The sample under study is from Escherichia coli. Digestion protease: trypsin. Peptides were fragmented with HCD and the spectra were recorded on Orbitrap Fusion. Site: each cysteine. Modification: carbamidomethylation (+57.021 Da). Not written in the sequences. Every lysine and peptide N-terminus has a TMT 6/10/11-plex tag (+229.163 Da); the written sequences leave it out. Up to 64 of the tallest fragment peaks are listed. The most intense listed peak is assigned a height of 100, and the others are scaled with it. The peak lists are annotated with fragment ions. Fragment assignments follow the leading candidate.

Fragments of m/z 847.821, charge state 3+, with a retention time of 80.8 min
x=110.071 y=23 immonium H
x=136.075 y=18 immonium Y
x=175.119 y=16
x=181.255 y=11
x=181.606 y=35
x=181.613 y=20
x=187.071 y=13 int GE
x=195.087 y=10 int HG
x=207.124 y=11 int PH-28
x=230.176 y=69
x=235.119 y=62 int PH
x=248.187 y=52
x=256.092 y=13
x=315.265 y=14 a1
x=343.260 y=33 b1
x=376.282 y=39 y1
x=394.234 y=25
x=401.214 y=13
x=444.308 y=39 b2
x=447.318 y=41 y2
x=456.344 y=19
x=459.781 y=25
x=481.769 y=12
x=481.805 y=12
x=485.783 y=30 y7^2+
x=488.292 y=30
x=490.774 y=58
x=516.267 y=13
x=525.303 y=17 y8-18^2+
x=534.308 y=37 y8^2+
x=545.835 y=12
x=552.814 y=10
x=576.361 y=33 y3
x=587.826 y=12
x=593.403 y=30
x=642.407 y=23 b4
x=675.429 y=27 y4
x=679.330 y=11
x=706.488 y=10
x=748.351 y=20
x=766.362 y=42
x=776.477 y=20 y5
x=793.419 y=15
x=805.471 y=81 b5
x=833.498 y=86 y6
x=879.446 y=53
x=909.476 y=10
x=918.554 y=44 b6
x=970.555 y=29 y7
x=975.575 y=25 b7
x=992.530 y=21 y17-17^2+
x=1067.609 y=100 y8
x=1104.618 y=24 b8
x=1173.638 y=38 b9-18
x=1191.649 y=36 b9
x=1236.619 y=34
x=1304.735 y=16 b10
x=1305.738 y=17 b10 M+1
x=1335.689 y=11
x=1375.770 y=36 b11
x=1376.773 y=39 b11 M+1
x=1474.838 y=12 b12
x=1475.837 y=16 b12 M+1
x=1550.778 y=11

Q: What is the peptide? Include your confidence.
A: {"LTPTYLGESIAVPHGTVEAK": "secure"}

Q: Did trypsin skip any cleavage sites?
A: There are none.

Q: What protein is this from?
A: PTS system mannitol-specific EIICBA component (mtlA, P00550), residues 541 to 560.

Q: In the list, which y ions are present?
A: y1, y2, y3, y4, y5, y6, y7 and y8.